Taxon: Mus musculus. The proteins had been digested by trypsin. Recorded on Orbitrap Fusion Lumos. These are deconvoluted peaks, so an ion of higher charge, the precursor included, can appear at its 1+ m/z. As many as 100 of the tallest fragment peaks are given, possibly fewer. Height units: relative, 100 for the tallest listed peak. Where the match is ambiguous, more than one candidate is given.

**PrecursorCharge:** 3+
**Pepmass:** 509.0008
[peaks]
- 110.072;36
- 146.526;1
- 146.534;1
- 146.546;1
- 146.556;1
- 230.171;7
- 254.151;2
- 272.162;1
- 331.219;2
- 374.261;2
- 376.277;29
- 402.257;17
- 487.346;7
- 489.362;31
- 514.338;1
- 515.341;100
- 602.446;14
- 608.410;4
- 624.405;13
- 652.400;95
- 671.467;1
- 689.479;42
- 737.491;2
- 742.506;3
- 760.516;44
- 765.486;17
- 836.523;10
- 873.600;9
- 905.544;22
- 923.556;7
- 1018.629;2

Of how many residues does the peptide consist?
10 residues.

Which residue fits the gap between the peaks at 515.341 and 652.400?
The interval measures 137.059 and matches histidine (H), residue mass 137.059.

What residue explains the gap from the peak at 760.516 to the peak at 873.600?
For a gap of 113.084, the match is leucine or isoleucine (L/I), with residue mass 113.084.

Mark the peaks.
ion	m/z
y1 +K[TMT6plex]	376.277
y2 +I	489.362
y3 +L	602.446
y4 +S	689.479
y5 +A	760.516
y6 +L	873.600
b1 +[TMT6plex]-T	331.219
b2 +A	402.257
b3 +L	515.341
b4 +H	652.400
b5 +L	765.486
b6 +A	836.523
b7 +S	923.556
y4-H2O	671.467
y5-H2O	742.506
b7-H2O	905.544
b8-H2O	1018.629
a2	374.261
a3	487.346
a4	624.405
a5	737.491
internal-LAS-H2O	254.151
internal-LAS	272.162
H immonium	110.072
whole tag	230.171

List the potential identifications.
[TMT6plex]-TALHLASLIK[TMT6plex] (prob. 99%)

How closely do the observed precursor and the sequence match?
From the calculated m/z, 509.0008, an error of +0.1 ppm follows.